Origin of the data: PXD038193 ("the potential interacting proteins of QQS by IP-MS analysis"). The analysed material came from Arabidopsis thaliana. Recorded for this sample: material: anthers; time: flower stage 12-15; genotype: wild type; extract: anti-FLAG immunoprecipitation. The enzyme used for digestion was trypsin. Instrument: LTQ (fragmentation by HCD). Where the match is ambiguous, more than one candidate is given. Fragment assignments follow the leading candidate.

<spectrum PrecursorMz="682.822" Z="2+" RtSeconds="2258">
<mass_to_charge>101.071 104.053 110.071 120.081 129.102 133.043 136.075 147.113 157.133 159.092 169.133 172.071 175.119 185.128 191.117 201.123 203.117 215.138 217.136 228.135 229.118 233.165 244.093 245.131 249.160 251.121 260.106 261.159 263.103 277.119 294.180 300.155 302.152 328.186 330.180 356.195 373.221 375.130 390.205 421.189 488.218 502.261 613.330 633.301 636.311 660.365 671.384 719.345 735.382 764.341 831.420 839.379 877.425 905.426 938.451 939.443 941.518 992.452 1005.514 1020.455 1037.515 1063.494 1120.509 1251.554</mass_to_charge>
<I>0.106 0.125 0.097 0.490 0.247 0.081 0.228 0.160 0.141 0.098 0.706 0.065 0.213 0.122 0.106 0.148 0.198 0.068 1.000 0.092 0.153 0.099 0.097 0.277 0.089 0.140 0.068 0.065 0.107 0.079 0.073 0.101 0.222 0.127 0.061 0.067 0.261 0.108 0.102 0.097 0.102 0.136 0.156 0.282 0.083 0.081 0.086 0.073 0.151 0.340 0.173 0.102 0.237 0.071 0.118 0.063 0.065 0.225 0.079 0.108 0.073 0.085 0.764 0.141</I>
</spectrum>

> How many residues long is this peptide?
It contains 12 residues.

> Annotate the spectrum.
175.119  y1
373.221  y3
502.261  y4
633.301  y5
764.341  y6
877.425  y7
992.452  y8
1063.494  y9
1120.509  y10
1251.554  y11
245.131  b2
302.152  b3
488.218  b5
356.195  y3-NH3
217.136  a2
201.123  int DL-CO
229.118  int DL
244.093  int GAD
260.106  int MGA
300.155  int ADL
375.130  int MGAD
104.053  imm(M)

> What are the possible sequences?
IMGADLMMEPTR 0.99